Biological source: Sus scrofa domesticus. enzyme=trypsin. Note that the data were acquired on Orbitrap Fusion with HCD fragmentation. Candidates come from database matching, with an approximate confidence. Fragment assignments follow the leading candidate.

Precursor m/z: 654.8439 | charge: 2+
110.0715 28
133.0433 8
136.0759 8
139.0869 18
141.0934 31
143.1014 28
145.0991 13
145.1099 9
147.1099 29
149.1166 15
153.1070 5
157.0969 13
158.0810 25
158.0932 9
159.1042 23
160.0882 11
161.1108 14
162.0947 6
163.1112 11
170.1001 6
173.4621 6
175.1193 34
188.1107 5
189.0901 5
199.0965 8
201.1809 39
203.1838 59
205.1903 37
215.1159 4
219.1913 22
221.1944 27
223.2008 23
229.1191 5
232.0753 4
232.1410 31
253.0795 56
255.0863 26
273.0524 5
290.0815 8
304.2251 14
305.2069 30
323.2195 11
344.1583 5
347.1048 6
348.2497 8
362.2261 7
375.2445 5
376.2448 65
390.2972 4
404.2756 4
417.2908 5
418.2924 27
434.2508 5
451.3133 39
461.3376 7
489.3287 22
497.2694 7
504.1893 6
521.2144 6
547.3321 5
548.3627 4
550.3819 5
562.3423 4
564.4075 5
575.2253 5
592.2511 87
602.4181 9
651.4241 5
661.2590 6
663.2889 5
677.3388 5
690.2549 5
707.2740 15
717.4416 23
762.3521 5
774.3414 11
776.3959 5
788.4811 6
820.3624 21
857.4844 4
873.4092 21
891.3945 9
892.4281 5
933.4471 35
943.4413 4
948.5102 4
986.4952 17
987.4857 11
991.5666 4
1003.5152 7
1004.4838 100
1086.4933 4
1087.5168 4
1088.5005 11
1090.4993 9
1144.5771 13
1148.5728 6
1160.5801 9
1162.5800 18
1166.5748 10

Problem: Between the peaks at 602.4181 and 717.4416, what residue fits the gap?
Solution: The spacing comes out at 115.0235. That corresponds to aspartate (D), residue mass 115.0269.

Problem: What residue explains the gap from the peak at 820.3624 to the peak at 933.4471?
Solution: Delta = 113.0847; match: leucine or isoleucine (L/I) (residue mass 113.0841).

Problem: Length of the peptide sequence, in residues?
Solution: 9 residues long.

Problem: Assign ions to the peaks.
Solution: 175.12 (y1), 232.14 (y2), 521.21 (y4), 592.25 (y5), 707.27 (y6), 820.36 (y7), 933.45 (y8), 489.33 (b2), 602.42 (b3), 717.44 (b4), 788.48 (b5), 948.51 (b6), 158.09 (y1-17), 215.12 (y2-17), 344.16 (y3-17), 504.19 (y4-17), 575.23 (y5-17), 690.25 (y6-17), 461.34 (a2), 347.10 (DAC(+57.02) internal), 133.04 (C(cam) immonium)

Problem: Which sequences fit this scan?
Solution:
1) (+304.21)-ALLDAC(+57.02)EGR, 99%

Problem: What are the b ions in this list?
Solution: b2, b3, b4, b5 and b6.

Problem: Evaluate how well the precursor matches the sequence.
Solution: A theoretical m/z of 654.8478 puts the error at -6.0 ppm.

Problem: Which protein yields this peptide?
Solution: Spectrin beta chain (A0A480YNX2), residues 1904 to 1912 (not unique: other genes encoding it, 11).